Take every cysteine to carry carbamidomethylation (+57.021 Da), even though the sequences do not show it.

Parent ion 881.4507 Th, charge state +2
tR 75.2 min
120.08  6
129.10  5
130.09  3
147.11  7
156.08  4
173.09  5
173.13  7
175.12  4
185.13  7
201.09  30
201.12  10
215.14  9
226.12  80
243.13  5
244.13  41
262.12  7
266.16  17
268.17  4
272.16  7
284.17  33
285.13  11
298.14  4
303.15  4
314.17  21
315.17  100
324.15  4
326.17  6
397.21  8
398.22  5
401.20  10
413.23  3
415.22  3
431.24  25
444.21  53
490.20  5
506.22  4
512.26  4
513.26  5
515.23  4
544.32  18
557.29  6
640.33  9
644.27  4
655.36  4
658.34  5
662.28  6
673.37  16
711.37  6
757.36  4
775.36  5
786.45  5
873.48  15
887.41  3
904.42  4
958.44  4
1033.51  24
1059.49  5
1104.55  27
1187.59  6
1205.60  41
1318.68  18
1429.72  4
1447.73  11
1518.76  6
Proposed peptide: [Carbamyl]-SLAELTACSIELFHK
Match probability: 90%
Other candidates: -
Molecular formula: C77H124N20O25S | Monoisotopic mass: 1760.8767 Da | Backbone bonds with an ion: 13 of 14 | Protein's organism: Homo sapiens | Neutral mass: 1760.887 Da | Order not fixed by the main ion series: S1-L2
Identified fragments: 120.08 imm F; 129.10 y(1)-H2O; 130.09 y(1)-NH3; 147.11 y(1); 173.09 int TA; 173.13 int SI-CO; 185.13 int LA; 201.09 int AE; 201.12 int SI; 215.14 int LT; 226.12 b(2)-H2O; 243.13 int EL; 244.13 b(2); 266.16 y(2)-H2O; 284.17 y(2); 285.13 int FH; 314.17 int LAE; 315.17 b(3); 398.22 int LFH; 413.23 y(3)-H2O; 415.22 int AELT; 431.24 y(3); 444.21 b(4); 490.20 int CSIE; 544.32 y(4); 557.29 b(5); 640.33 b(6)-H2O; 655.36 y(5)-H2O; 658.34 b(6); 673.37 y(5); 711.37 b(7)-H2O; 786.45 y(6); 873.48 y(7); 1033.51 y(8); 1104.55 y(9); 1187.59 y(10)-H2O; 1205.60 y(10); 1318.68 y(11); 1429.72 y(12)-H2O; 1447.73 y(12); 1518.76 y(13)

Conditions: The biological material was derived from Homo sapiens. Enzymatic digestion was performed using trypsin. Ions fragmented via HCD.